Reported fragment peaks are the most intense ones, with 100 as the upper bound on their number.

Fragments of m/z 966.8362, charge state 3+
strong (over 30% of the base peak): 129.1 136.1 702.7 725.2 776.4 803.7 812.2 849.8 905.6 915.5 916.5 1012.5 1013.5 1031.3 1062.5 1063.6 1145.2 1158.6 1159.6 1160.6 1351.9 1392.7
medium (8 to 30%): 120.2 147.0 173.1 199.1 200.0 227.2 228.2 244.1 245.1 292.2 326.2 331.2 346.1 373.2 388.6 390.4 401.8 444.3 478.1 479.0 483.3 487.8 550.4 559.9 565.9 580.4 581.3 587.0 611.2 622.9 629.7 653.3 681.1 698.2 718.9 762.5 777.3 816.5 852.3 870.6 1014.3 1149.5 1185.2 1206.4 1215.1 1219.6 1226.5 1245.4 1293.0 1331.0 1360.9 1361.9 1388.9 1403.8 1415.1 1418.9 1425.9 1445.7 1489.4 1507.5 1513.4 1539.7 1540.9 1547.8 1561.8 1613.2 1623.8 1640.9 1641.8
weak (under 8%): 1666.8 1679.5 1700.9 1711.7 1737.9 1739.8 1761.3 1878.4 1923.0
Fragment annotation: 147.0 is y1, 346.1 is y3, 483.3 is y4, 611.2 is y6, 698.2 is y7, 1012.5 is y11, 1159.6 is y12, 580.4 is y12++, 653.3 is b6, 816.5 is b7, 915.5 is b8, 1062.5 is b9, 1149.5 is b10, 1392.7 is b12, 1539.7 is b13, 1640.9 is b14, 1739.8 is b15, 870.6 is b15++, 129.1 is y1-H2O, 1623.8 is b14-NH3, 120.2 is immonium F, 136.1 is immonium Y, 916.5 is b8 M+1, 1160.6 is y12 M+1, 1641.8 is b14 M+1
Likeliest peptide: INGRLVYVFSQDFTVFGGSLSGAHAQK
Confidence in the match: 0.99
Molecular formula: C132H200N36O38; Calculated mass: 2897.4824 Da; Share of listed intensity explained: 34%; Residues the ladder does not order: I1-V6, Q11-D12, G17-L20, G22-A23, A25-Q26

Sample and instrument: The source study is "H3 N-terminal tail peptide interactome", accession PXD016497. This sample is of Xenopus laevis origin. The sample: material: egg extract; extract: biotinylated H3.3 N-terminal tail peptide pull-down, streptavidin beads. The peptides come from proteins digested with trypsin. Fragmentation was carried out by HCD, with Orbitrap Fusion as the instrument. Fragment m/z values are accurate only to about 0.5.